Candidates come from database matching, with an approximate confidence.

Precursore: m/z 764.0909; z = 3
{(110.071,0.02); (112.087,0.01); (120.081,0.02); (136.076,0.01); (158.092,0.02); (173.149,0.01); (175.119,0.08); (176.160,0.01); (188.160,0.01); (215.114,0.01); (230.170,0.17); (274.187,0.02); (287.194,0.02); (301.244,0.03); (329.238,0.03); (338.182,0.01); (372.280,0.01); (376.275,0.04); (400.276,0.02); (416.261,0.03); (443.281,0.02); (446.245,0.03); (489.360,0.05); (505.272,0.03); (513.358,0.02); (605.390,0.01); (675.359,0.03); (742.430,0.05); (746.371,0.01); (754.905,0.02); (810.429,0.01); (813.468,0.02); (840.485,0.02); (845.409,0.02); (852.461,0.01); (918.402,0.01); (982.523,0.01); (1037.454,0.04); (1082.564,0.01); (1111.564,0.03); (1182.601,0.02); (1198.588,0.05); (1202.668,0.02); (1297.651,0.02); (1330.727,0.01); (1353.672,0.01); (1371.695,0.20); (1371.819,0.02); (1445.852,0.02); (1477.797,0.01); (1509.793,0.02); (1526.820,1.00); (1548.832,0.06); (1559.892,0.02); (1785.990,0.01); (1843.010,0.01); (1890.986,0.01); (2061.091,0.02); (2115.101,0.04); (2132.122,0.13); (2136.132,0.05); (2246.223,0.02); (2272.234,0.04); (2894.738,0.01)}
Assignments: 112.087 [immonium R-NH3], 120.081 [immonium F], 158.092 [y1-NH3], 175.119 [y1], 230.170 [tag ion], 287.194 [b1], 372.280 [a2], 400.276 [b2], 505.272 [y5], 513.358 [b3], 742.430 [b5], 813.468 [b6], 845.409 [y9], 1202.668 [y10], 1330.727 [y11], 1445.852 [b9], 1477.797 [y12], 1548.832 [y13], 1559.892 [b11], 1785.990 [b13], 1843.010 [b14], 1890.986 [y16]
Leading candidate: (tmt)-GLLNDAFQK(tmt)GGPEGATTR (0.99)
Calculated monoisotopic mass: 2289.2483 Da | Precursor error: +1.1 ppm | Backbone bonds with an ion: 12 of 17 | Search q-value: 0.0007 | Source protein: Bifunctional epoxide hydrolase 2 (EPHX2, P34913) | Species: Homo sapiens | Precursor neutral mass: 2289.251 Da | Residues whose order the peaks leave open: N4-D5, P12-E13, A15-T17

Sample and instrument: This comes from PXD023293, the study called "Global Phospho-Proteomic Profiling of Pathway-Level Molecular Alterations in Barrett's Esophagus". Derived from Homo sapiens. Sample conditions: material: esophageal biopsy; multiplexed: Barrett's esophagus, paired adjacent normal and non-Barrett's control biopsies. Digestion protease: trypsin. These spectra were measured on Q Exactive HF-X. Fragments with a clear isotope pattern were recalculated as singly charged ions.